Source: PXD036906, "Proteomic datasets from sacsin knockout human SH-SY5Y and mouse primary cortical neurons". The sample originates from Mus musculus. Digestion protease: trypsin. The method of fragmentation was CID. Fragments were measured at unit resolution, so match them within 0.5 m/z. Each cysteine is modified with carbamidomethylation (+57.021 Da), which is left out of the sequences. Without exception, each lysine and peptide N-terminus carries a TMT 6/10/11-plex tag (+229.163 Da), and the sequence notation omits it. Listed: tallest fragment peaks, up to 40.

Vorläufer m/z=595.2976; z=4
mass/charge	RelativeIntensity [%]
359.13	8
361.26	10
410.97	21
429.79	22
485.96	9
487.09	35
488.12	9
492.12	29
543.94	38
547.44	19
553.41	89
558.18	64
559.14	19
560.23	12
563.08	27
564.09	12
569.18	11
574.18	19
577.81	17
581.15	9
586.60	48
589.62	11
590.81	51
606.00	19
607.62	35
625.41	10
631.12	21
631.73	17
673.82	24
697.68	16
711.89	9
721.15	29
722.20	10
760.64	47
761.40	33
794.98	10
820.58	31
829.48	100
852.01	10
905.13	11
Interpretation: FGEINDQDRTDHYAQALR [99%]
Elemental formula: C99[13C]4H157N30[15N]O34 | Theoretical neutral mass: 2377.1614 Da | Error: -0.0 ppm | Intensity explained: 62% | Bond coverage: 10 of 17 | Protein match: Protein arginine N-methyltransferase 7 (Prmt7, Q922X9) | Neutral mass: 2377.161 Da | Order not fixed by the main ion series: F1-E3, Q7-D8, R9-D11, A16-R18
Fragment annotation:
| m/z | ion |
|---|---|
| 829.48 | b12^2 |
| 553.41 | b12^3 |
| 558.18 | y5 |
| 590.81 | p-H2O^4 |
| 760.64 | b11^2 |
| 607.62 | b13^3 |
| 487.09 | y4 |
| 721.15 | y6 |
| 563.08 | b3 |
| 429.79 | y7^2 |
| 410.97 | y10^3 |
| 559.14 | y5 13C |
| 606.00 | y15^3 |
| 564.09 | b3 13C |
| 905.13 | b6 |
| 722.20 | y6 13C |
| 852.01 | y14^2 |
| 794.98 | y13^2 |
| 361.26 | y6^2 |
| 488.12 | y4 13C |
| 359.13 | y3 |